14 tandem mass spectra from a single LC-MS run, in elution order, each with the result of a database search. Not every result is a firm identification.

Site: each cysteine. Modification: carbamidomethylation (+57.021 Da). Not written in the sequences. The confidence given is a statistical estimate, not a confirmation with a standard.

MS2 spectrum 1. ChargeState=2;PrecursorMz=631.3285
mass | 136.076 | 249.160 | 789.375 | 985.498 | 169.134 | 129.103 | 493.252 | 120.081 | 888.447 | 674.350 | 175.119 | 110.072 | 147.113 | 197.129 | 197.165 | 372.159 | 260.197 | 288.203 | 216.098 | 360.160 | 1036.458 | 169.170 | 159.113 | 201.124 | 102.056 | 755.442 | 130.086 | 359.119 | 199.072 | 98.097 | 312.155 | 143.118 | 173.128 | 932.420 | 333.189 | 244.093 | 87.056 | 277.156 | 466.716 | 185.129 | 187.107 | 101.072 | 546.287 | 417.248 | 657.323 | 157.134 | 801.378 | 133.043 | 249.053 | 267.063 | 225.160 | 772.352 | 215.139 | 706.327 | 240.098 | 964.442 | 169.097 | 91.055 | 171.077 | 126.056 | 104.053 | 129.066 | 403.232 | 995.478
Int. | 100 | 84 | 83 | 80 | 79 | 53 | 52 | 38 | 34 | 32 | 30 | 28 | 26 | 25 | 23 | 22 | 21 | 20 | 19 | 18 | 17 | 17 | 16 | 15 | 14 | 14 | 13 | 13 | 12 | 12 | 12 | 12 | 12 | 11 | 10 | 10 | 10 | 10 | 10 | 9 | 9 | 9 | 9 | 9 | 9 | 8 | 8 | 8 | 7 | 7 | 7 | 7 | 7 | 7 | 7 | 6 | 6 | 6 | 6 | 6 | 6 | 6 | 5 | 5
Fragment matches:
imm(Q) 101.072
imm(E) 102.056
imm(Y) 136.076
internal PV-CO 169.134
y1 175.119
internal PV 197.129
internal DQ-CO 216.098
internal DQ 244.093
a2 249.160
b2 277.156
y2 288.203
internal PVD 312.155
y3 417.248
y8++ 493.252
y4 546.287
y5-NH3 657.323
y5 674.350
y6-NH3 772.352
y6 789.375
y7 888.447
y8 985.498
Best candidate: YIPVDQEELR (0.99)
Mods: none
Share of listed intensity explained: 56%
Measured neutral mass: 1260.642 Da

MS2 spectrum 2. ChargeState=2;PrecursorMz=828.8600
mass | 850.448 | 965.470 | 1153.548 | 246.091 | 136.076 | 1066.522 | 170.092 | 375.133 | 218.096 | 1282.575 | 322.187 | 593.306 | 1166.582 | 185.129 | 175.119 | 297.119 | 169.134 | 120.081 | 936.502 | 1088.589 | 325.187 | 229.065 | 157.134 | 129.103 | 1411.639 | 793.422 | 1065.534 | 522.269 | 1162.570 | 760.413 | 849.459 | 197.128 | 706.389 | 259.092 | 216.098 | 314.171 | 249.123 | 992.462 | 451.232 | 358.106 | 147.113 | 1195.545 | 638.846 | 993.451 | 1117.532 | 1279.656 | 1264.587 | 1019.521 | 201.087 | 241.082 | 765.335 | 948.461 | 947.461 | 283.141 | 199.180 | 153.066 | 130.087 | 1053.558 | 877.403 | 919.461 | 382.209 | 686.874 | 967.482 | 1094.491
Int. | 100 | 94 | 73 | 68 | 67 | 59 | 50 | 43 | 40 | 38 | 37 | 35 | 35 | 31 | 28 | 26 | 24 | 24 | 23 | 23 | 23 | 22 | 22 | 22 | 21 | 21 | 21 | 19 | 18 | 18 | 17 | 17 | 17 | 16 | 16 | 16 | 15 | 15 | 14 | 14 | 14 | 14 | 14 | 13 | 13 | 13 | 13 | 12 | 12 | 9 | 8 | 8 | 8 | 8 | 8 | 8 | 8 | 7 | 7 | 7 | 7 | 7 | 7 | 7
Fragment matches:
imm(F) 120.081
internal LA-CO 157.134
y1 175.119
internal LA 185.129
internal AE 201.087
a2 218.096
b2-NH3 229.065
internal EE-H2O 241.082
b2 246.091
internal EE 259.092
y2 322.187
b3-NH3 358.106
b3 375.133
y3 451.232
y4 522.269
y5 593.306
y6 706.389
y7 793.422
y8 850.448
y9-H2O 947.461
y9-H2O M+1 948.461
y9 965.470
y10 1066.522
y11 1153.548
y12-H2O 1264.587
y13 1411.639
Best candidate: NMEESTN(+0.98)GSLAAEFR (0.99)
Mods: deamidation on N7
Share of listed intensity explained: 56%
Measured neutral mass: 1655.705 Da

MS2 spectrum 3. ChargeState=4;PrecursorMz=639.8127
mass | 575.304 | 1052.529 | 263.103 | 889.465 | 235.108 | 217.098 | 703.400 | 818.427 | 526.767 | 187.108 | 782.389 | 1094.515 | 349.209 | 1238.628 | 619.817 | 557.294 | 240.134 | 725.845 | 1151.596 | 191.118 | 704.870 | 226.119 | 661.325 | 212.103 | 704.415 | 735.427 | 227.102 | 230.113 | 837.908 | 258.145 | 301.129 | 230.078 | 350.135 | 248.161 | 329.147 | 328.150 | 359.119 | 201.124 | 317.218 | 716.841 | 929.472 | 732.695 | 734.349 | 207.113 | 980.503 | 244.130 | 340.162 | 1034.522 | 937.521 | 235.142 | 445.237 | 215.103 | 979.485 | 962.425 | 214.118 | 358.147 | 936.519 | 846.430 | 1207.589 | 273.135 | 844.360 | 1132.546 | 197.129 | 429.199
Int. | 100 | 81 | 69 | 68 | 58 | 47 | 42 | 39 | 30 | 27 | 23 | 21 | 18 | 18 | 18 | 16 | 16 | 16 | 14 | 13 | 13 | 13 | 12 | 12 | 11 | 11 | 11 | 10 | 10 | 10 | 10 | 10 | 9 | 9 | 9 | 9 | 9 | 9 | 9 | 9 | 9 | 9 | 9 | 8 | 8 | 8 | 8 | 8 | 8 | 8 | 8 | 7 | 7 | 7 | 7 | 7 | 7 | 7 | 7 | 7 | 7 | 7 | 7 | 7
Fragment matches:
internal SV 187.108
internal LS 201.124
internal VN 214.118
internal DV 215.103
internal PE 227.102
internal ND 230.078
a2 235.108
internal EK-H2O 240.134
internal DK 244.130
y2 248.161
internal EK 258.145
b2 263.103
internal NW-CO 273.135
internal NW 301.129
internal PET 328.150
internal DVN 329.147
y3 349.209
internal YAD 350.135
internal NDE 359.119
internal PETT 429.199
y8++ 445.237
y9++ 526.767
y5-H2O 557.294
y5 575.304
y11++ 619.817
y6 703.400
y13++ 704.870
y7 818.427
y8 889.465
b8 962.425
y9-H2O 1034.522
y9 1052.529
y10 1151.596
y11 1238.628
Best candidate: FDVNDEKNWGLSVYADKPETTK (0.99)
Mods: none
Share of listed intensity explained: 70%
Measured neutral mass: 2555.222 Da

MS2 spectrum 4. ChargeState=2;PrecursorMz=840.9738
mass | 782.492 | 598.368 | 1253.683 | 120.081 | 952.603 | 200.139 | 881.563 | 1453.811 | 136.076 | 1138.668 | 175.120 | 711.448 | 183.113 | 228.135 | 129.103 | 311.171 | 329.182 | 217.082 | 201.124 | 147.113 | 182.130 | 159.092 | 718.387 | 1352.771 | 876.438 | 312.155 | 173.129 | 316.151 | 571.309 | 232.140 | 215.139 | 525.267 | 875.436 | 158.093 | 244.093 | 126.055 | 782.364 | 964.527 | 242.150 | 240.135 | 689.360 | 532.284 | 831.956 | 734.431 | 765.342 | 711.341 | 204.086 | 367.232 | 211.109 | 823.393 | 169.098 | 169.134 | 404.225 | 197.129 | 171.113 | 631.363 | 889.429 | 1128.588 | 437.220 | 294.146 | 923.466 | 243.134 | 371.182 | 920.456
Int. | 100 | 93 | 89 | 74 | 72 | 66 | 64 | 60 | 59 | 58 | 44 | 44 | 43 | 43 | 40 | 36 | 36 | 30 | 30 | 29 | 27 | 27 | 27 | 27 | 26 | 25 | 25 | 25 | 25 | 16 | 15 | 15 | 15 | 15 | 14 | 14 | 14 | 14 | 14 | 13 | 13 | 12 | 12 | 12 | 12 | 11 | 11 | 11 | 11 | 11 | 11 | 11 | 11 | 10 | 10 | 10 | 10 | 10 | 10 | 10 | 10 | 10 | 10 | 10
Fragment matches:
y1-NH3 158.093
internal PV-CO 169.134
internal AV 171.113
internal VT-CO 173.129
y1 175.120
internal VT-H2O 183.113
internal PV 197.129
a2 200.139
internal VT 201.124
b2-NH3 211.109
b2 228.135
y2 232.140
internal AVA 242.150
b3-H2O 311.171
b3-NH3 312.155
internal TVD 316.151
b3 329.182
internal PVAV 367.232
b5-H2O 525.267
y6 598.368
b7-H2O 711.341
y7 711.448
y15-H2O++ 718.387
b8-H2O 782.364
y8 782.492
precursor-H2O++ 831.956
y9 881.563
y10 952.603
y12 1138.668
y13 1253.683
y14 1352.771
y15 1453.811
Best candidate: QVTVDGEAVALPVAVGR (0.90)
Mods: none
Share of listed intensity explained: 66%
Measured neutral mass: 1679.933 Da

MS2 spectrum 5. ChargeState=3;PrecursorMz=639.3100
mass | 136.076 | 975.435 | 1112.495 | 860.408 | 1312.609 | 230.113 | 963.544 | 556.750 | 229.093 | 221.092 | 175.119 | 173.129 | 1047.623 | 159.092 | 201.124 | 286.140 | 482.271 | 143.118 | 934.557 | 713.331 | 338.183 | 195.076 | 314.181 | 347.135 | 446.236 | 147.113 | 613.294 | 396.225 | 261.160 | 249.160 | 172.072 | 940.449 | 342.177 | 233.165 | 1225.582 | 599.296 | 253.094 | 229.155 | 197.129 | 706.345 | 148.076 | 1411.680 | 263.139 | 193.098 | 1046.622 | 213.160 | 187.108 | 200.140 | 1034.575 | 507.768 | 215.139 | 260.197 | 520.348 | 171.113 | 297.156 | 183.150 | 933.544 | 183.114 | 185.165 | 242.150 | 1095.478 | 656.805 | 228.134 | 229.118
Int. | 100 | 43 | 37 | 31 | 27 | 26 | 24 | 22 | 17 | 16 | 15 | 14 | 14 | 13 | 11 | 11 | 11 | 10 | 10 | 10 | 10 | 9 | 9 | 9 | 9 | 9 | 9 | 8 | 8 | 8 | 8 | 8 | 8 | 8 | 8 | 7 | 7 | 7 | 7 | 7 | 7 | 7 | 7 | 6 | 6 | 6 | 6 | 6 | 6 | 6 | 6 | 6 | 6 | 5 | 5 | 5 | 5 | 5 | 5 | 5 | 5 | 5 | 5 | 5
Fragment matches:
imm(Y) 136.076
internal GN 172.072
internal SI-CO 173.129
y1 175.119
internal SI-H2O 183.114
internal LV-CO 185.165
internal VS 187.108
a2 193.098
internal NL-CO 200.140
internal SI 201.124
internal LV 213.160
b2 221.092
internal NL 228.134
internal GGN 229.093
internal HD 253.094
y2 338.183
internal GGNL 342.177
y8++ 556.750
y4 599.296
y9++ 613.294
y10++ 656.805
y11++ 706.345
y6 860.408
y7 975.435
y8-NH3 1095.478
y8 1112.495
y9 1225.582
y10 1312.609
y11 1411.680
Best candidate: YGGNLVSIHDFNFNYR (0.99)
Mods: none
Share of listed intensity explained: 60%
Measured neutral mass: 1914.908 Da

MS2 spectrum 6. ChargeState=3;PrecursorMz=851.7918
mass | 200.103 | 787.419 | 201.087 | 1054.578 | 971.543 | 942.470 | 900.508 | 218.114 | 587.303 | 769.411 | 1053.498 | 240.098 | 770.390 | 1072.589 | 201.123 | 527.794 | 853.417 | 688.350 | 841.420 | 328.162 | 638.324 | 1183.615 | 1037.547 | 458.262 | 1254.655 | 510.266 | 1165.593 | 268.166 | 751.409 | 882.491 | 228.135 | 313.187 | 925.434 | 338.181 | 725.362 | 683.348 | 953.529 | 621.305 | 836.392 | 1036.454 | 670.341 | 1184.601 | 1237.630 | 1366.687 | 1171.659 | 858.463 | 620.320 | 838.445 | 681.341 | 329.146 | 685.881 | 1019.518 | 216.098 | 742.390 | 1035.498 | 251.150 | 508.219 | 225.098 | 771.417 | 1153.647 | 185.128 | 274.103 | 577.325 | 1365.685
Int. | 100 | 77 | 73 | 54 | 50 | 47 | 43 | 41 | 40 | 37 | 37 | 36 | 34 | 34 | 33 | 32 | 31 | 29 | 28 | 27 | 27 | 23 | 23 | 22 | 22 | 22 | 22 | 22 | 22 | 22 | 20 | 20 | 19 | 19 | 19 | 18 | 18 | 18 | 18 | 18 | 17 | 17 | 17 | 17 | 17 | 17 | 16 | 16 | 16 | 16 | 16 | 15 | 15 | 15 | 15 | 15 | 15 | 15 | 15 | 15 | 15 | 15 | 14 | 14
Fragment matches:
internal LA 185.128
y2-H2O 200.103
y2-NH3 201.087
b2 201.123
internal SQ 216.098
y2 218.114
internal SH 225.098
internal VQ 228.135
internal HL 251.150
internal QAL 313.187
y3-H2O 328.162
y3-NH3 329.146
internal SHL 338.181
b4 458.262
b10-H2O++ 527.794
b11-H2O++ 577.325
b5 587.303
b6-H2O 670.341
y6 683.348
b13++ 685.881
b6 688.350
y21+++ 742.390
b7-H2O 769.411
y7 770.390
b7 787.419
y8 841.420
b8-H2O 882.491
b8 900.508
y9-NH3 925.434
y9 942.470
b9-H2O 953.529
b9 971.543
y10-NH3 1053.498
b10-H2O 1054.578
b10 1072.589
b11-H2O 1153.647
y11-H2O 1165.593
b11 1171.659
y11 1183.615
y12-NH3 1237.630
y12 1254.655
y13-NH3 1365.685
y13-NH3 M+1 1366.687
Best candidate: LSKEETVLATVQALQTASHLSQQA (0.99)
Mods: none
Share of listed intensity explained: 75%
Measured neutral mass: 2552.354 Da

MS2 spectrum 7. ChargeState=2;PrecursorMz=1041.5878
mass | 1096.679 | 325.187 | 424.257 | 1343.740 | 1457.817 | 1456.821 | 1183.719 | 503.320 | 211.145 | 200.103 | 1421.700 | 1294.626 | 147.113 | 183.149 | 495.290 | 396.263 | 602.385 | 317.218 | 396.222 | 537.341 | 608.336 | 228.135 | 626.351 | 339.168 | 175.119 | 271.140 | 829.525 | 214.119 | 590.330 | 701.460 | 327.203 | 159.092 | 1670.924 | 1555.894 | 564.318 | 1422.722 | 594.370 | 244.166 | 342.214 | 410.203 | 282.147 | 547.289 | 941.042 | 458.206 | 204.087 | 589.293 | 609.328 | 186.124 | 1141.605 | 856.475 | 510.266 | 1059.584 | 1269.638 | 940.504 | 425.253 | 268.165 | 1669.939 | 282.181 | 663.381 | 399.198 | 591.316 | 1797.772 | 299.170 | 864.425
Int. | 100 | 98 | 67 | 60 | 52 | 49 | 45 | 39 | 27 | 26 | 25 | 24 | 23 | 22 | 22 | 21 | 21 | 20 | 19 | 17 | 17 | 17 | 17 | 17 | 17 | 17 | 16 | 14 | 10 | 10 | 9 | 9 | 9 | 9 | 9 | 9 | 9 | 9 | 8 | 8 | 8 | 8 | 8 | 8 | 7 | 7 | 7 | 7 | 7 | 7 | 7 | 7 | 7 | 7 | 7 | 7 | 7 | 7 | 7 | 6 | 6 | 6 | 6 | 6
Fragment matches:
y1 147.113
internal PGI 268.165
b3-H2O 282.147
internal GIQ 299.170
y3 317.218
internal PLN 325.187
internal LNV 327.203
internal PGIQ 396.222
internal PLNV 424.257
internal LCSP 458.206
y5 503.320
internal PLNVL 537.341
y6 602.385
b6-H2O 608.336
b6-NH3 609.328
b6 626.351
y7 701.460
y8 829.525
y11 1096.679
y12 1183.719
y13 1343.740
y14 1456.821
y14 M+1 1457.817
y15 1555.894
y16 1669.939
Best candidate: TTPLNVLCSPGIQVVSVGIK (0.99)
Mods: only the fixed ones
Share of listed intensity explained: 62%
Measured neutral mass: 2081.161 Da

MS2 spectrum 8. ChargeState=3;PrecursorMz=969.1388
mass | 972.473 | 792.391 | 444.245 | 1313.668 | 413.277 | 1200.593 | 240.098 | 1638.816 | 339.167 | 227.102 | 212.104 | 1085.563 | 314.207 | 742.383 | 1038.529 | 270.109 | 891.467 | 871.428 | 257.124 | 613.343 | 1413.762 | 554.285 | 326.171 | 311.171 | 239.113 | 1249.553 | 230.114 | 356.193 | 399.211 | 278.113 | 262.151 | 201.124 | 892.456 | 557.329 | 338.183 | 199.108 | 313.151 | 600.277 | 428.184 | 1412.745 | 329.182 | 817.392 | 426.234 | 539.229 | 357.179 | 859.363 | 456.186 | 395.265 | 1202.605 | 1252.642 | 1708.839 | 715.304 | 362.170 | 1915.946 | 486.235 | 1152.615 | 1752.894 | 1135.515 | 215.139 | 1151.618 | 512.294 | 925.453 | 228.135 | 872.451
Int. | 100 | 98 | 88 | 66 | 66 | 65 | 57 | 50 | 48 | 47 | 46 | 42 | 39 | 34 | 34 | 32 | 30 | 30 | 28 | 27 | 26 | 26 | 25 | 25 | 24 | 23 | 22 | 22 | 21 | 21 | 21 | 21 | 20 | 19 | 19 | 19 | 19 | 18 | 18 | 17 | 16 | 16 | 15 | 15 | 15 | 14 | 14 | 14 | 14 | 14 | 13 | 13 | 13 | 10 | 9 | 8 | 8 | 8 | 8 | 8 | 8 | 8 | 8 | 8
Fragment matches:
internal PE-CO 199.108
internal SI 201.124
internal NP 212.104
internal IT 215.139
internal PE 227.102
internal QV 228.135
b2-H2O 239.113
b2-NH3 240.098
b2 257.124
y2 262.151
internal YN 278.113
internal PEV 326.171
b3-H2O 338.183
b3-NH3 339.167
b3 356.193
internal VFD 362.170
y3 399.211
b4-NH3 486.235
y4 512.294
internal PEVLD 554.285
b5-H2O 600.277
y5 613.343
b6-NH3 715.304
y6 742.383
b8-NH3 859.363
y7 871.428
y8 972.473
y9 1085.563
b10-NH3 1135.515
y10 1200.593
b11-NH3 1249.553
y11 1313.668
y12 1412.745
y14 1638.816
y15 1752.894
y16 1915.946
Best candidate: QQVFDNGSIYNPEVLDITEETLHSR selected as M+1 (0.55); alternatively QQVFDN(+0.98)GSIYNPEVLDITEETLHSR (0.30)
Measured neutral mass: 2904.395 Da (M+1 peak)

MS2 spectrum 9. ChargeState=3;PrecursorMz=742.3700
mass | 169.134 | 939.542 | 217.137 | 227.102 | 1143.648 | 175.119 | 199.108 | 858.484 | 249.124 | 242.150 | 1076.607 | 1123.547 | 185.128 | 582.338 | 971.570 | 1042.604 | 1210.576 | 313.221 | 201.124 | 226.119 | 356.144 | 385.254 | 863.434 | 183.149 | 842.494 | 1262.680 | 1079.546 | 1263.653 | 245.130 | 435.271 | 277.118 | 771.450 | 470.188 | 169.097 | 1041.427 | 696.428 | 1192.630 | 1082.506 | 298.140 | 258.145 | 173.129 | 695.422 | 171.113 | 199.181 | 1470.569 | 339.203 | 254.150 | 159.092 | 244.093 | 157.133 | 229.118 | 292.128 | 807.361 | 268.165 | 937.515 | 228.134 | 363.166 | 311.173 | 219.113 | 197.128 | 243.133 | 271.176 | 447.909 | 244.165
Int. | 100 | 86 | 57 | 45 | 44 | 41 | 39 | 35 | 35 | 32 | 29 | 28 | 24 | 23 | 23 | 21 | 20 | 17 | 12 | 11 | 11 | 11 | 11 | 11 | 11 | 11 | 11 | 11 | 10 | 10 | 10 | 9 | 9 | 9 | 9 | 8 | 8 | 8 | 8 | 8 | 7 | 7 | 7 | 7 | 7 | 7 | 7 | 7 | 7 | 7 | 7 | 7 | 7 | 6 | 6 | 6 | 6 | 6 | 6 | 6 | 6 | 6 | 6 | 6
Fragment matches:
y1 175.119
a2 217.137
b2 245.130
y2-NH3 271.176
internal PEE 356.144
internal NFT 363.166
y3 435.271
internal PEEN 470.188
y4 582.338
y5 695.422
y5 M+1 696.428
y6 842.494
y7 939.542
y8 1076.607
Best candidate: LMPEENFTADHPFLFFIR selected as M+1 (0.90)
Mods: none
Share of listed intensity explained: 29%
Measured neutral mass: 2224.088 Da (M+1 peak)

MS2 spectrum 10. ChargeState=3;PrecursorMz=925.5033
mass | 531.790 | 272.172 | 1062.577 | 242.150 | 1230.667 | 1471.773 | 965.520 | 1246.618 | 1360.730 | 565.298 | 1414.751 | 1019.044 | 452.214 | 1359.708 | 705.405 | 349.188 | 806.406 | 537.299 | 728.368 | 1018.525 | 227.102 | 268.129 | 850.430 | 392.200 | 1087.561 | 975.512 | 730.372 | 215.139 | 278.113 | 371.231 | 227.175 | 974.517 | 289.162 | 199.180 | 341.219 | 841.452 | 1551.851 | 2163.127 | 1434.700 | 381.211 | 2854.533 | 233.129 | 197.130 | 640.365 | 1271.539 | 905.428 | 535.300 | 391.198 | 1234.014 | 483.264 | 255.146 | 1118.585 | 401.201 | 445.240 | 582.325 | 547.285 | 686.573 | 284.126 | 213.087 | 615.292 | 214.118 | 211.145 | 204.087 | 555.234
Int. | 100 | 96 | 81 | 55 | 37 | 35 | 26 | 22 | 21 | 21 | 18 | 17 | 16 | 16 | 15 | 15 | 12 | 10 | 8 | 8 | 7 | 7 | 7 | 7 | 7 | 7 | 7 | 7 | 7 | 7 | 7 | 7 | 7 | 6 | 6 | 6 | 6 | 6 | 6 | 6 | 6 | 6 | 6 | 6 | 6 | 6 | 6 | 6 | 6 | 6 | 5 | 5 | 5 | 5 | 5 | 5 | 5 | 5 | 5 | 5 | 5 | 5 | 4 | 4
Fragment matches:
internal VP 197.130
internal LP 211.145
internal VGG 214.118
internal TL 215.139
internal PE 227.102
b3 242.150
internal GPE 284.126
y3 289.162
b4 341.219
internal PAGPE 452.214
y9++ 483.264
y10++ 531.790
y5 535.300
internal PSPAPP 547.285
internal PAGPEI 565.298
y7 705.405
y9 965.520
y10 1062.577
y12 1230.667
y14 1414.751
y15 1471.773
Best candidate: GLAVPSTLPAGPEIGPSPAPPYGLFVGGR (0.90)
Mods: none
Share of listed intensity explained: 53%
Measured neutral mass: 2773.488 Da

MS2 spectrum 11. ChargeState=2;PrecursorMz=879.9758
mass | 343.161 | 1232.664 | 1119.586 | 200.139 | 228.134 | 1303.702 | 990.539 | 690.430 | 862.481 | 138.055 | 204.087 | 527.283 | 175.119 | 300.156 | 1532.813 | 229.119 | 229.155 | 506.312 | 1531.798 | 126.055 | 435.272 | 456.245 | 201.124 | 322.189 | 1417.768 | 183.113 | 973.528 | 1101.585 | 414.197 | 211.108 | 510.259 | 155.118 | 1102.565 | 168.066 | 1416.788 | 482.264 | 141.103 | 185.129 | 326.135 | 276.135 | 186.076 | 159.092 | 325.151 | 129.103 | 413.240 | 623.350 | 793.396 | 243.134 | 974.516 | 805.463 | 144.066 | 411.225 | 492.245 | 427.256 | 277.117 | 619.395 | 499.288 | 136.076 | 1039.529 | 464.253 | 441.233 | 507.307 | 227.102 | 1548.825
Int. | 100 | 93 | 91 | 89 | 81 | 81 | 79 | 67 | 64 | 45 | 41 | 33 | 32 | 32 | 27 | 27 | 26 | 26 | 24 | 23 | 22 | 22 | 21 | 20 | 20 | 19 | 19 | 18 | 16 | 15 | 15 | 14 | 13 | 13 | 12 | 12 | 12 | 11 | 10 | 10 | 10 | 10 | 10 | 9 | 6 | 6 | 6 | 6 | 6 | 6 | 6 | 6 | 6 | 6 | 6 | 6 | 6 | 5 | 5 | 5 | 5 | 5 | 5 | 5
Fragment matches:
y1 175.119
internal LA 185.129
a2 200.139
internal ID-CO 201.124
b2-NH3 211.108
b2 228.134
internal ID 229.119
internal LE 243.134
internal DLA 300.156
y2 322.189
b3-H2O 325.151
b3-NH3 326.135
b3 343.161
internal IDLA 413.240
internal LALE 427.256
y3 435.272
b4 456.245
a5 499.288
y4 506.312
b5-NH3 510.259
b5 527.283
y5 619.395
y6 690.430
y7 805.463
y8 862.481
y9 990.539
y10-NH3 1102.565
y10 1119.586
y11 1232.664
y12 1303.702
y13 1416.788
Best candidate: NIDLALEQGDALALFR (0.99)
Mods: none
Share of listed intensity explained: 71%
Measured neutral mass: 1757.937 Da

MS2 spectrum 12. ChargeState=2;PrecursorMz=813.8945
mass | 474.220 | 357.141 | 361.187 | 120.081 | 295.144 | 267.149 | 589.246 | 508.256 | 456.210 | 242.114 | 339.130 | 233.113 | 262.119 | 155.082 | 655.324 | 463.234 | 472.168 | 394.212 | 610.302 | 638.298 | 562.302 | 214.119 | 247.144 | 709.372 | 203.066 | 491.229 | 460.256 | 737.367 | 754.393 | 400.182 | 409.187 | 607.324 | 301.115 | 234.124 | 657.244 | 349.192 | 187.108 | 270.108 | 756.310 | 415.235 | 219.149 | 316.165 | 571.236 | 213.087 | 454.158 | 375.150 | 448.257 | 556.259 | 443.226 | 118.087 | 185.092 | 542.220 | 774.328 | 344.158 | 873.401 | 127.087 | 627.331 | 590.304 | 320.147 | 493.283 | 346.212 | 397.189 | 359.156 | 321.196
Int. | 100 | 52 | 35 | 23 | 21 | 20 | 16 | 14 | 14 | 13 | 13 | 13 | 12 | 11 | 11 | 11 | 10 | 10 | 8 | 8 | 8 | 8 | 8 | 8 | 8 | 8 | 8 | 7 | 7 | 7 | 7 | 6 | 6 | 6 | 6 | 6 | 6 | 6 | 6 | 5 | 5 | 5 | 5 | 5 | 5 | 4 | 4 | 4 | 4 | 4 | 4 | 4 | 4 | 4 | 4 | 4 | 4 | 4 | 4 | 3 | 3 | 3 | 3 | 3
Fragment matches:
y1 118.087
imm(F) 120.081
internal PG-CO 127.087
internal PG 155.082
internal DP-CO 185.092
internal SD 203.066
internal DP 213.087
internal VN 214.119
internal FV-CO 219.149
y2 233.113
internal NF-CO 234.124
internal PGS 242.114
internal FV 247.144
internal NF 262.119
a2 267.149
internal DPG 270.108
b2 295.144
internal GQD 301.115
y3 320.147
internal FVV 346.212
internal DPGS 357.141
y4-H2O 359.156
internal FVN 361.187
b3 394.212
internal VGQD 400.182
y5-H2O 456.210
internal VNFV 460.256
y5 474.220
b4-NH3 491.229
b4 508.256
y6-H2O 571.236
y6 589.246
a5 627.331
b5-NH3 638.298
b5 655.324
b6-NH3 737.367
b6 754.393
y8-H2O 756.310
y8 774.328
y9 873.401
Best candidate: FFVNFVVGQDPGSDV (0.99)
Mods: none
Share of listed intensity explained: 78%
Measured neutral mass: 1625.774 Da

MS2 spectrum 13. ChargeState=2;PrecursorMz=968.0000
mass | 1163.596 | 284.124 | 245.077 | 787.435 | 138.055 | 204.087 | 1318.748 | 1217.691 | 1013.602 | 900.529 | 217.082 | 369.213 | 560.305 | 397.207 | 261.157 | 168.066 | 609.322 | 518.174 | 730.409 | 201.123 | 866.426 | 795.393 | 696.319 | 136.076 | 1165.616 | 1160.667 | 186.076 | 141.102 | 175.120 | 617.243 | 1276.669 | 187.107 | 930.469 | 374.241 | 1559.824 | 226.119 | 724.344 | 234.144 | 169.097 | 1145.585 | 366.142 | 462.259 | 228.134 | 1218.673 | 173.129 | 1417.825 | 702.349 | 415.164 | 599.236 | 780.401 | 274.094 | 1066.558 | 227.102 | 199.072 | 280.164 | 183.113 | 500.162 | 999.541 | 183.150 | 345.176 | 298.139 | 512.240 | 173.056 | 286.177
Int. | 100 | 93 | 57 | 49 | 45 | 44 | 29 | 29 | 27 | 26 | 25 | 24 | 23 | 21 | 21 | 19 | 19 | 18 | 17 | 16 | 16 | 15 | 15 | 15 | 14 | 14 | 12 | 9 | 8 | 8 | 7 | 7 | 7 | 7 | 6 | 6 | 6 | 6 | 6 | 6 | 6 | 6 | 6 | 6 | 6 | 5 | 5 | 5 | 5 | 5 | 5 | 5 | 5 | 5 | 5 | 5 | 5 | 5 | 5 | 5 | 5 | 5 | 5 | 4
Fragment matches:
b2 173.056
internal LGG 228.134
y2 261.157
y3 374.241
b5-H2O 500.162
b5 518.174
y5 560.305
b6-H2O 599.236
b6 617.243
y7 730.409
y8 787.435
y9 900.529
y18-H2O++ 930.469
y10 1013.602
y11 1160.667
y12 1217.691
y13 1318.748
y14 1417.825
Best candidate: GDEDTVTGFLLGGIGELNK (0.90)
Mods: none
Share of listed intensity explained: 30%
Measured neutral mass: 1933.985 Da

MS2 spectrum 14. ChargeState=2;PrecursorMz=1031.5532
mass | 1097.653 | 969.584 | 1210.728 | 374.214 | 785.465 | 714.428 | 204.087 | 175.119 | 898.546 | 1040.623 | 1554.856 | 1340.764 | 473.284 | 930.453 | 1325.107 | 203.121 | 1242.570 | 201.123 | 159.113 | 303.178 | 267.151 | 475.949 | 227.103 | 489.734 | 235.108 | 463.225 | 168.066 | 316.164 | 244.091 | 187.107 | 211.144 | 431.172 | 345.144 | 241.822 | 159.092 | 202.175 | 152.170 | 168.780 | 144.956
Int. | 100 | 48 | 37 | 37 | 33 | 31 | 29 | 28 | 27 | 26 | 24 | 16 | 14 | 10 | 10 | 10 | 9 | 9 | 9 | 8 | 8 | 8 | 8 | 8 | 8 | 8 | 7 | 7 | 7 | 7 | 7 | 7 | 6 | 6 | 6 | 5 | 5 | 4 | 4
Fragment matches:
a2 159.113
y1 175.119
b2 187.107
internal FS 235.108
y2 303.178
b3-H2O 316.164
internal SQE 345.144
y3 374.214
y4 473.284
y6 714.428
y7 785.465
y8 898.546
y9 969.584
y10 1040.623
y11 1097.653
y12 1210.728
y15 1554.856
Best candidate: SVFSSSQELGAALAQLVAQR (0.99)
Mods: none
Share of listed intensity explained: 70%
Measured neutral mass: 2061.092 Da

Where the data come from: Species: Homo sapiens. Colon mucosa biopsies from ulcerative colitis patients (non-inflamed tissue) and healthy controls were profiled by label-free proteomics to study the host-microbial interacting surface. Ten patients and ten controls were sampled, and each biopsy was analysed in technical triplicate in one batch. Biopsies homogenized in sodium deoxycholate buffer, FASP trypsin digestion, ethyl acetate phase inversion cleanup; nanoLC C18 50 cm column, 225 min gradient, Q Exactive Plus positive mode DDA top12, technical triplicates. Experimental condition: material: colon mucosa biopsy (sigmoid); clinical group: ulcerative colitis (non-inflamed tissue); method: nanoLC C18, Q Exactive Plus, positive DDA, label-free. Frag. method: HCD.